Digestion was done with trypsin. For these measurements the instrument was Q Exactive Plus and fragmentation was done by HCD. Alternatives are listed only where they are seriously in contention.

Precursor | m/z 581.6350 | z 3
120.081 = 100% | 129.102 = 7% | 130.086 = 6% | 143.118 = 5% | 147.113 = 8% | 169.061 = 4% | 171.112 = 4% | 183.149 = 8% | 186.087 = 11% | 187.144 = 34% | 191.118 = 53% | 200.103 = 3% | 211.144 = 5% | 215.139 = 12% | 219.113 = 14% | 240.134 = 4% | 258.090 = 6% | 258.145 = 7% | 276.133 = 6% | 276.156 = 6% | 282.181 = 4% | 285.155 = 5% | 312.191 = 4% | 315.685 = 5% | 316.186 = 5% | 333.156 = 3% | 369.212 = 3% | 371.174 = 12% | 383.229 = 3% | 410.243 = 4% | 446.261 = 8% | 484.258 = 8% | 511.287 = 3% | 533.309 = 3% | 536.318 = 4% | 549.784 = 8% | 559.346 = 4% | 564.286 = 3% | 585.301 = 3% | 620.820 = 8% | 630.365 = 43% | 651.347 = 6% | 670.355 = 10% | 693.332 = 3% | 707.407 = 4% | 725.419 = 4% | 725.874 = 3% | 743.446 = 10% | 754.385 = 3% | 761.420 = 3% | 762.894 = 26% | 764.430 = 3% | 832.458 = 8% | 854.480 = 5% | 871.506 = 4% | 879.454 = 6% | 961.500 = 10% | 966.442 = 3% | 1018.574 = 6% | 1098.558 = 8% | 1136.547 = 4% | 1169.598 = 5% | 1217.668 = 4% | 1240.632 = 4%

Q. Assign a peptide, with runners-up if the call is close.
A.
- AFGQVAAHEAMALGIEK: 99%

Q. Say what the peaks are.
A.
| m/z | ion |
|---|---|
| 147.113 | y1 |
| 276.156 | y2 |
| 446.261 | y4 |
| 559.346 | y5 |
| 761.420 | y7 |
| 832.458 | y8 |
| 961.500 | y9 |
| 1098.558 | y10 |
| 549.784 | y10++ |
| 1169.598 | y11 |
| 585.301 | y11++ |
| 1240.632 | y12 |
| 620.820 | y12++ |
| 670.355 | y13++ |
| 762.894 | y15++ |
| 219.113 | b2 |
| 276.133 | b3 |
| 129.102 | y1-H2O |
| 130.086 | y1-NH3 |
| 258.145 | y2-H2O |
| 754.385 | y15-NH3++ |
| 191.118 | a2 |
| 143.118 | internal-VA-CO |
| 171.112 | internal-VA |
| 186.087 | internal-GQ |
| 285.155 | internal-GQV |
| 333.156 | internal-FGQ |
| 120.081 | immonium F |
Likely co-fragmented peptide: TITPIAQFQIPC(cam)LIK [z=3] - b2 215.139, b3 316.186, y4 533.309, y5 630.365, b7 725.419, y6 743.446, y7 871.506, y8 1018.574, y10 1217.668